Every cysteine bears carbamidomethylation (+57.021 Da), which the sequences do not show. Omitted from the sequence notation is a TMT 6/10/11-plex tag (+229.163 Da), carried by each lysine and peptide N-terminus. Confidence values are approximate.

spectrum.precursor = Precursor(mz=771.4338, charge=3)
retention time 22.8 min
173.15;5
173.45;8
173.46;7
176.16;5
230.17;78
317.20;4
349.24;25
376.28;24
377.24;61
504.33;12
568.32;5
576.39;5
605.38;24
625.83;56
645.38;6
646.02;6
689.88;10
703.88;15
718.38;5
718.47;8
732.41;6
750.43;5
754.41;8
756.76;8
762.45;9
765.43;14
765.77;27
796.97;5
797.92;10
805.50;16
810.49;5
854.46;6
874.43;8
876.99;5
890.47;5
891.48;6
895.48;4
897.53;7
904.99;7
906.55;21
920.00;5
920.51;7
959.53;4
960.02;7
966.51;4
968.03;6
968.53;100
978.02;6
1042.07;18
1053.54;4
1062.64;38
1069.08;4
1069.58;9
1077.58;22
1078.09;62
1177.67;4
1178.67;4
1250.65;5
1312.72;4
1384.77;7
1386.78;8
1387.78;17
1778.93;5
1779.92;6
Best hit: FPSCGKN[+0.9840]GVTSLTQK (99%)
Modified residues: deamidation on N7; Molecular formula: C93[13C]12H173N22[15N]3O30S; Calculated mass: 2311.2815 Da; Explained intensity: 67%; Cleavages seen: 10 of 14; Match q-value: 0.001; Source protein: Outer dense fiber protein 2 (ODF2, Q5BJF6); Protein positions: 12-26; Observed mass: 2311.280 Da; Residues the ladder does not order: S3-K6, G8-V9
Fragment ions:
376.28,y1
504.33,y2
605.38,y3
718.47,y4
805.50,y5
906.55,y6
1062.64,y8
1177.67,y9
920.00,y13 2+
968.53,y14 2+
646.02,y14 3+
377.24,b1
568.32,b6 2+
1250.65,b7
625.83,b7 2+
703.88,b9 2+
754.41,b10 2+
797.92,b11 2+
854.46,b12 2+
904.99,b13 2+
959.53,y14-H2O 2+
349.24,a1
765.43,precursor-H2O 3+
765.77,precursor-NH3 3+
874.43,int PSCGKN[+0.9840]
230.17,whole tag
920.51,y13 2+ iso1
960.02,y14-H2O 2+ iso1
1178.67,y9 iso1

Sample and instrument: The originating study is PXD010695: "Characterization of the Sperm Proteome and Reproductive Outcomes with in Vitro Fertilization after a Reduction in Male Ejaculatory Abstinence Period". Derived from Homo sapiens. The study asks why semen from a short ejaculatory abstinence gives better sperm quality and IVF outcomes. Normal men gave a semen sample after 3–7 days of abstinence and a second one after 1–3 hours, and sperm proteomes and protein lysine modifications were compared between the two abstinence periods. Proteins were digested with trypsin. Measured on Orbitrap Fusion (HCD).